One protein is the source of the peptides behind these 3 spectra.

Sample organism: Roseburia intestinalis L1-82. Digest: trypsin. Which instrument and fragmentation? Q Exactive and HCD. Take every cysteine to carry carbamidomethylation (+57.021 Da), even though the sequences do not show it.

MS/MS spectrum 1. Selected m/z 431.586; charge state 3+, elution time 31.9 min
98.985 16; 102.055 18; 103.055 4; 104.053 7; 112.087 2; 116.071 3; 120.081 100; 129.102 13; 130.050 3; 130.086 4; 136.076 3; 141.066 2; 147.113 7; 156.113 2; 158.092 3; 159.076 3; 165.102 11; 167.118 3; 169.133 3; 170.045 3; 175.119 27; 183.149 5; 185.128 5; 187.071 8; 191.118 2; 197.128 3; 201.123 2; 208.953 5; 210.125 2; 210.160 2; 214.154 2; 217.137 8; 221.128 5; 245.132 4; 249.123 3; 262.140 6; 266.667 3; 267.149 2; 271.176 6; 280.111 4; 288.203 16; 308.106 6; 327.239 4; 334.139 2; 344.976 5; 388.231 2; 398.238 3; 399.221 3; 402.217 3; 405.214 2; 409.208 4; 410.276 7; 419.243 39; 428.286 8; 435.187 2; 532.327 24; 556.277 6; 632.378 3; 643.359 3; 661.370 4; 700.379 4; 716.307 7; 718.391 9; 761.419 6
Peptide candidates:
* KVVTFGEIMLR | 0.99
Interpreted peaks: 102.06 = E immonium; 104.05 = M immonium; 112.09 = R-NH3 immonium; 120.08 = F immonium; 158.09 = y1-NH3; 159.08 = internal GE-CO; 175.12 = y1; 187.07 = internal GE; 201.12 = internal VT; 210.13 = y3^2+; 210.16 = b2-H2O; 217.14 = internal IM-CO; 221.13 = internal TF-CO; 245.13 = internal IM; 249.12 = internal TF; 266.67 = y4^2+; 271.18 = y2-NH3; 288.20 = y2; 327.24 = b3; 334.14 = internal FGE; 402.22 = y3-NH3; 405.21 = internal VTFG; 410.28 = b4-H2O; 419.24 = y3; 428.29 = b4; 435.19 = internal TFGE; 532.33 = y4; 632.38 = b6; 643.36 = y5-H2O; 661.37 = y5; 700.38 = y6-H2O; 718.39 = y6; 761.42 = b7

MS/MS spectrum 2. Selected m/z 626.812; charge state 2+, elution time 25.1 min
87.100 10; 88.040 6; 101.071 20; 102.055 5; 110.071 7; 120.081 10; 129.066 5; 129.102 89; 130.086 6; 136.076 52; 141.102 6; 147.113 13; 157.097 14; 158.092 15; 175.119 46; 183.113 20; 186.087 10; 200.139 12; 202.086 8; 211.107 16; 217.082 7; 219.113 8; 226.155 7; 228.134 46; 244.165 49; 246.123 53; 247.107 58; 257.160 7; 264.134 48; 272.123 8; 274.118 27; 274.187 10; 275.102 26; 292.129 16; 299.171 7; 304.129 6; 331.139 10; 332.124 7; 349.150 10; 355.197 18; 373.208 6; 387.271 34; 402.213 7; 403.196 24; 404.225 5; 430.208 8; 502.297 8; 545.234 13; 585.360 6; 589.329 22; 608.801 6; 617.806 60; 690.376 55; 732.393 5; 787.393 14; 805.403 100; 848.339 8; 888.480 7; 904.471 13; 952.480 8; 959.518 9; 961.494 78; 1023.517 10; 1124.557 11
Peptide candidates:
* QYGVDTSDIVR | 0.99
Interpreted peaks: 88.04 = D immonium; 101.07 = a1; 129.10 = internal GV-CO; 136.08 = Y immonium; 157.10 = internal GV; 158.09 = y1-NH3; 175.12 = y1; 217.08 = internal DT; 257.16 = y2-NH3; 264.13 = a2; 272.12 = internal GVD; 274.12 = b2-H2O; 274.19 = y2; 275.10 = b2-NH3; 292.13 = b2; 331.14 = b3-H2O; 332.12 = b3-NH3; 349.15 = b3; 387.27 = y3; 430.21 = b4-H2O; 502.30 = y4; 545.23 = b5-H2O; 589.33 = y5; 617.81 = precursor-H2O^2+; 690.38 = y6; 787.39 = y7-H2O; 805.40 = y7; 848.34 = b8-H2O; 904.47 = y8; 961.49 = y9; 1124.56 = y10
Likely co-fragmented peptide: INAGYM(+15.99)VLEPK/2 at m/z 625.83, with 147.11 = y1; 228.13 = b2; 244.17 = y2; 299.17 = b3; 373.21 = y3; 585.36 = y5; 732.39 = y6; 952.48 = y8; 1023.52 = y9

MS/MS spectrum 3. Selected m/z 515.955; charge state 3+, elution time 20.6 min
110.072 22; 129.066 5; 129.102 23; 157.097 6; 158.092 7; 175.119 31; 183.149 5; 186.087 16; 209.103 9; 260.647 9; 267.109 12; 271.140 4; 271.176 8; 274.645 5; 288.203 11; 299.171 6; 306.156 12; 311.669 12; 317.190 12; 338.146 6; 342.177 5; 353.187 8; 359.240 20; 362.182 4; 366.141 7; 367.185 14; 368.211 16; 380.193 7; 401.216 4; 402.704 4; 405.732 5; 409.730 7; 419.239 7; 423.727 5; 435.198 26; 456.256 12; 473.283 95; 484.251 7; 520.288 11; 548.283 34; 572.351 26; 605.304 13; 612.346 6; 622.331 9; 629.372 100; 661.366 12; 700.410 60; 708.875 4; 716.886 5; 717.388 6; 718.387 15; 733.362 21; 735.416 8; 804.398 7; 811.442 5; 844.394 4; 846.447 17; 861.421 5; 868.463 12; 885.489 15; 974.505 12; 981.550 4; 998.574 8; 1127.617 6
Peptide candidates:
* LPAHEIGQAGVNALR | 0.99
Interpreted peaks: 110.07 = H immonium; 129.07 = internal AG; 129.10 = internal GV-CO; 157.10 = internal GV; 158.09 = y1-NH3; 175.12 = y1; 183.15 = a2; 186.09 = internal GQ; 209.10 = internal AH; 267.11 = internal HE; 271.14 = internal GVN; 271.18 = y2-NH3; 274.65 = b5^2+; 288.20 = y2; 299.17 = internal IGQ; 306.16 = internal PAH; 338.15 = internal AHE; 342.18 = internal AGVN; 359.24 = y3; 362.18 = internal HEI-H2O; 380.19 = internal HEI; 419.24 = b4; 423.73 = b8^2+; 435.20 = internal PAHE; 456.26 = y4-NH3; 473.28 = y4; 520.29 = a5; 548.28 = b5; 572.35 = y5; 605.30 = internal PAHEIG; 612.35 = y6-NH3; 629.37 = y6; 661.37 = b6; 700.41 = y7; 716.89 = y14^2+; 717.39 = y14^2+ 13C; 718.39 = b7; 811.44 = y8-NH3; 846.45 = b8; 868.46 = y9-NH3; 885.49 = y9; 974.51 = b10; 981.55 = y10-NH3; 998.57 = y10; 1127.62 = y11

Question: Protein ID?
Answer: 2-dehydro-3-deoxygluconokinase (kdgK_1, C7G721).

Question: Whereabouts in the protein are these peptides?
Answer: KVVTFGEIMLR (4-14), LPAHEIGQAGVNALR (57-71), QYGVDTSDIVR (72-82).

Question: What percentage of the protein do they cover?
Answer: 37 of 341 residues; coverage 11%.